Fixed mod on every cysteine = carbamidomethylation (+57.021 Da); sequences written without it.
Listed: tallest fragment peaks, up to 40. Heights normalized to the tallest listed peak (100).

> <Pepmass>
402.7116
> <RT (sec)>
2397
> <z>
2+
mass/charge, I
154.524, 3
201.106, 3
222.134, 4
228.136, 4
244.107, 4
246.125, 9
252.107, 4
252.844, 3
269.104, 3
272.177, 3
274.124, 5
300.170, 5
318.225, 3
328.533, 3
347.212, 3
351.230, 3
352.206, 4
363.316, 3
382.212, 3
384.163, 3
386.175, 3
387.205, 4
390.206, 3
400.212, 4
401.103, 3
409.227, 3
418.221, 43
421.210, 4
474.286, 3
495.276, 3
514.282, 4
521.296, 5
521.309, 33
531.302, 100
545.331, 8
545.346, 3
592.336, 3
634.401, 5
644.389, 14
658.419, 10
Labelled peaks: -
First choice: unidentified
Observed mass: 803.409 Da

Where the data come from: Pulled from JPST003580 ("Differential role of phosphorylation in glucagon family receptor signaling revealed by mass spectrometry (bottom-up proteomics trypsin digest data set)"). Sample origin: Homo sapiens. The sample: strain: FreeStyle 293-F; material: cells; treatment: vehicle (DMSO); time: 10 min. Proteolytic enzyme: trypsin.